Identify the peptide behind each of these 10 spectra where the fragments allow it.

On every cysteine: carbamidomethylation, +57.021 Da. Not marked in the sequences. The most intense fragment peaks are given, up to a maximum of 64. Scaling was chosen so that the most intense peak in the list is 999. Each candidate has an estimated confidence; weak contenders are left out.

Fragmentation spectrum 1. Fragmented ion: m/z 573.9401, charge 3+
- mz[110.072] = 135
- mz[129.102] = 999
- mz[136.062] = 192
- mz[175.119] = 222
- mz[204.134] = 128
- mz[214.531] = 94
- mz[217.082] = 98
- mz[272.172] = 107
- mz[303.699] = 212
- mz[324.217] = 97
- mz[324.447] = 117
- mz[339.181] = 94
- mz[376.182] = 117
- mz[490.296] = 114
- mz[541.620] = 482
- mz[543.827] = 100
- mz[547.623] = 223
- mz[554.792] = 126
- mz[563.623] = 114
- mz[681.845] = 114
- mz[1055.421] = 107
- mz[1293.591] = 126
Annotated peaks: -
Rank 1: unidentified

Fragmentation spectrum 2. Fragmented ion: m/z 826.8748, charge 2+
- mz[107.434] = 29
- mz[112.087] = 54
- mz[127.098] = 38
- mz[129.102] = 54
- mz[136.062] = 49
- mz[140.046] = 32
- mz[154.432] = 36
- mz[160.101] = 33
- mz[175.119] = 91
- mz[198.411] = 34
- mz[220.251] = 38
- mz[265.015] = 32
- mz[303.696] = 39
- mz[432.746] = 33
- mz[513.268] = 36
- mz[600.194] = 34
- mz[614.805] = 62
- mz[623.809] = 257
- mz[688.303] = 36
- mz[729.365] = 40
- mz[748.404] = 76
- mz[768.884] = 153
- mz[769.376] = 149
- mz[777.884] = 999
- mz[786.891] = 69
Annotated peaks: -
Rank 1: unknown

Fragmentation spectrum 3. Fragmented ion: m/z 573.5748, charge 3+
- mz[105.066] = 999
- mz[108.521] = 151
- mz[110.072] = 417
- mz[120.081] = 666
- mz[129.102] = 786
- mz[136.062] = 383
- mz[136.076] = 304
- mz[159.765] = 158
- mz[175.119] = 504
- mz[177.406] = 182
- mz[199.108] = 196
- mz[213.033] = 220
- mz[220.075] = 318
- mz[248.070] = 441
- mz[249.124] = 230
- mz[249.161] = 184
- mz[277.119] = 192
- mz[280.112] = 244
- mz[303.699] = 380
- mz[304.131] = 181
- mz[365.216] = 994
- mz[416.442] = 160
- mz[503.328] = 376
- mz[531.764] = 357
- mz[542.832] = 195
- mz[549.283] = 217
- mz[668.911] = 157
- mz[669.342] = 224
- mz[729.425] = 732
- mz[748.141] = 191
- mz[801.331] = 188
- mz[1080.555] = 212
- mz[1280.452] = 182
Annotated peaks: -
Rank 1: no peptide assigned

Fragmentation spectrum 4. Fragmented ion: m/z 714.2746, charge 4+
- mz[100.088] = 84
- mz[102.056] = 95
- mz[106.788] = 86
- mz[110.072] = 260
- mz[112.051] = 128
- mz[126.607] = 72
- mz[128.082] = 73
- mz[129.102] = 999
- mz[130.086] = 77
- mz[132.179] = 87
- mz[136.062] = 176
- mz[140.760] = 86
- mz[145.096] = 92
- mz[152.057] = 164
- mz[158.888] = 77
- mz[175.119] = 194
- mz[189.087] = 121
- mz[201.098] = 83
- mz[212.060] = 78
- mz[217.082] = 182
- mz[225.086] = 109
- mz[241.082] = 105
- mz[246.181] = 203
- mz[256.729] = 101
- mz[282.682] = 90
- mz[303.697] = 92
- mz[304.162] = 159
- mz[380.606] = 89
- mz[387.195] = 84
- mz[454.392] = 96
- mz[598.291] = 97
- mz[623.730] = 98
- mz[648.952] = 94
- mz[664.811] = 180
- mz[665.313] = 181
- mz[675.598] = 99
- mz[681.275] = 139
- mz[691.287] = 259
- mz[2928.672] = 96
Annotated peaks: -
Rank 1: none found

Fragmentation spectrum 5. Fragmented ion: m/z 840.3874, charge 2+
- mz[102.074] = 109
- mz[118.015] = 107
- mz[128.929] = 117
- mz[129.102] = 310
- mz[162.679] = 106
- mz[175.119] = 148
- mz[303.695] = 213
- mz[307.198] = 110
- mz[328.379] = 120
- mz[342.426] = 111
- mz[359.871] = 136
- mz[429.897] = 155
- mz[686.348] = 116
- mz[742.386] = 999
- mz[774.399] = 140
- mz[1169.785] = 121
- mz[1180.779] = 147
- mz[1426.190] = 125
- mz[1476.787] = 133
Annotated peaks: -
Rank 1: unknown

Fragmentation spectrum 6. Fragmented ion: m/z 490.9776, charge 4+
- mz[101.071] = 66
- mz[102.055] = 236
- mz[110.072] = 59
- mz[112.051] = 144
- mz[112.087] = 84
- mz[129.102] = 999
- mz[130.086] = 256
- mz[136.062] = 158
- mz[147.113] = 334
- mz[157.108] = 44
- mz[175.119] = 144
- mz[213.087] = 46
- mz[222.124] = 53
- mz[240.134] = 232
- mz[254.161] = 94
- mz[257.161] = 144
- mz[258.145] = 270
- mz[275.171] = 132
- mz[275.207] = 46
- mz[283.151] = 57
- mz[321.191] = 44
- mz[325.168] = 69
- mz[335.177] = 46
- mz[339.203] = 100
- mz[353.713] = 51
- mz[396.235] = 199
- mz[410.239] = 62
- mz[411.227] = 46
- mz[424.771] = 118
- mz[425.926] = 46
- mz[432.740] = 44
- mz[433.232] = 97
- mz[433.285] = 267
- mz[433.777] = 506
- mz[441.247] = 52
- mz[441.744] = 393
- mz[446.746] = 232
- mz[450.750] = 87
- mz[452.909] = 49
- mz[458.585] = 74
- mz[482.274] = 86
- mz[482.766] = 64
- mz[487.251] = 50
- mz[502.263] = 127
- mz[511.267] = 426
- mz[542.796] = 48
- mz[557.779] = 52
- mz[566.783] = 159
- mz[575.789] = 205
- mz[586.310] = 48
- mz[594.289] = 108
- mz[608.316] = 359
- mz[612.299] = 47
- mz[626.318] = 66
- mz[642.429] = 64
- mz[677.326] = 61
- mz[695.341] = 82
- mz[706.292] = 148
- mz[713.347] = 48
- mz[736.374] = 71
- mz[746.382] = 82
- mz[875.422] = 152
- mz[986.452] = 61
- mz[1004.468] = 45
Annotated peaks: 147.113 y1; 275.207 y2; 353.713 y6(2+); 411.227 y7(2+); 446.746 y8(2+); 511.267 y9(2+); 575.789 y10(2+); 626.318 y11(2+); 258.145 b2; 706.292 b12(2+); 129.102 y1-H2O; 130.086 y1-NH3; 502.263 y9-H2O(2+); 566.783 y10-H2O(2+); 240.134 b2-H2O; 339.203 b3-H2O; 410.239 b4-H2O; 612.299 b6-H3PO4; 713.347 b7-H3PO4; 102.055 a1; 112.087 imm(R-NH3)
Rank 1: EKVAS[+79.9663]DTEEADRTSSKK
Certainty: 95%

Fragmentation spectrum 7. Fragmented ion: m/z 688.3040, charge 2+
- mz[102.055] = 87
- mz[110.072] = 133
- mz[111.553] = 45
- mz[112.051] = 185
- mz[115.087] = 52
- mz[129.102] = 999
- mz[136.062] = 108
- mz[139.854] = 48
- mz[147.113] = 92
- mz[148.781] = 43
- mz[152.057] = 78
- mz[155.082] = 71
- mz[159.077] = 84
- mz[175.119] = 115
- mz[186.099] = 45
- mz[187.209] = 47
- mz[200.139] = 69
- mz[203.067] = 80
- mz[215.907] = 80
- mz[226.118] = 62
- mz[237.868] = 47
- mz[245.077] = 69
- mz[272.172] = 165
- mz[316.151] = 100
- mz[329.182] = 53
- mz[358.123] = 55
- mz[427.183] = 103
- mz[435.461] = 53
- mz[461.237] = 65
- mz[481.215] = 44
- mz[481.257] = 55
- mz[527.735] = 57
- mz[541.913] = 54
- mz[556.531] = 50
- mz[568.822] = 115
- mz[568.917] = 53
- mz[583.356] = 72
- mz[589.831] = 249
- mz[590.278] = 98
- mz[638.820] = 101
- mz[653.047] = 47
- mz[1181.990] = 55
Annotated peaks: -
Rank 1: unidentified

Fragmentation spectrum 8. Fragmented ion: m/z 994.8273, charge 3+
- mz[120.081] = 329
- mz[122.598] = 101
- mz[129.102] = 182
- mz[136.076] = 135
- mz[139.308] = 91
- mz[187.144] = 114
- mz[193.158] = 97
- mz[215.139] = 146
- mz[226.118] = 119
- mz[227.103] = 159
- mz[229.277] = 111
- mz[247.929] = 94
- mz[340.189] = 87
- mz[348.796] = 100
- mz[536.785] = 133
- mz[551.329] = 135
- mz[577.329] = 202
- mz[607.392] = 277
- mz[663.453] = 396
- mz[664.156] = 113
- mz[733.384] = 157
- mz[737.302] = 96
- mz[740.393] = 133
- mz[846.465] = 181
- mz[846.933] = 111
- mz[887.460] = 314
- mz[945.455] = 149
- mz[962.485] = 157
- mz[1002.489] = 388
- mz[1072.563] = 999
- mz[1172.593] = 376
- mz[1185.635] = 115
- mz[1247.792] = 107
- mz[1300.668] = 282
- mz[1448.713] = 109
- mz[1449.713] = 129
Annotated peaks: -
Rank 1: no peptide assigned

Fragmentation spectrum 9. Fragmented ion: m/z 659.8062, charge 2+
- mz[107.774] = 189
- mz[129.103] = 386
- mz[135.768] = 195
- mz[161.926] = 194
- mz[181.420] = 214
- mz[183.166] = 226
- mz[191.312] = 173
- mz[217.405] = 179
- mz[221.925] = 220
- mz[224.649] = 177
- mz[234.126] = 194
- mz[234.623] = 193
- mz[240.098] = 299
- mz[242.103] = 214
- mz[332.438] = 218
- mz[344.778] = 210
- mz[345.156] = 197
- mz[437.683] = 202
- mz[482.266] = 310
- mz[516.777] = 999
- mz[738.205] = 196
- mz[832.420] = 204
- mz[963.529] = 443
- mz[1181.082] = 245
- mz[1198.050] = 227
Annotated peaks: -
Rank 1: none found

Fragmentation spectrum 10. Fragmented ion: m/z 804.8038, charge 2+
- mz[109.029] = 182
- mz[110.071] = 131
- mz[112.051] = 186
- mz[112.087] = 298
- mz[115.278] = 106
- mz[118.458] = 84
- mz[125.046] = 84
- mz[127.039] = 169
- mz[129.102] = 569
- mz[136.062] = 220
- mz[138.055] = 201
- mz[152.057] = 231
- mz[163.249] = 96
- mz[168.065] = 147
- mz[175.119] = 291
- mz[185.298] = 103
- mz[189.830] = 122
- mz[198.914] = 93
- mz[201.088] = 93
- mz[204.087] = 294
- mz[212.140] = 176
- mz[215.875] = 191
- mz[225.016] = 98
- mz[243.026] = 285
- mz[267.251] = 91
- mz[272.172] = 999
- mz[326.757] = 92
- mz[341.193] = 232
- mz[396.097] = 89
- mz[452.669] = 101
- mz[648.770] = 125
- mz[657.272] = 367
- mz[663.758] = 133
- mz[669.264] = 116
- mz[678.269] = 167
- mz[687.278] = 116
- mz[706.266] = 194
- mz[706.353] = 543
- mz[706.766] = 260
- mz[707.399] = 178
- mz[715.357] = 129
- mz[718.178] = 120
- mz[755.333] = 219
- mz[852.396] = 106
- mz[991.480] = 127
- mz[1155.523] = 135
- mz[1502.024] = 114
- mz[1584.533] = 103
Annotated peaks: -
Rank 1: none found

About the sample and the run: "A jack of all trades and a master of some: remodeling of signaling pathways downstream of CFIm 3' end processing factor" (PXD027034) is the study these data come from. Material from Homo sapiens was analysed. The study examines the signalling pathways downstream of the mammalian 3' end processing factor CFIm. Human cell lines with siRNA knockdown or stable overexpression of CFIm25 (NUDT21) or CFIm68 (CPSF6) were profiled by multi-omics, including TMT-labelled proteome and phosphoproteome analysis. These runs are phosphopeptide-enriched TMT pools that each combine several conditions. Urea lysis, reduction and alkylation, Lys-C/trypsin digestion, C18 desalting, TMT 6-plex labelling, IMAC phosphopeptide enrichment; nano-LC C18 90 min gradient, Q Exactive HF, top-10 data-dependent acquisition. Data were collected on Q Exactive HF.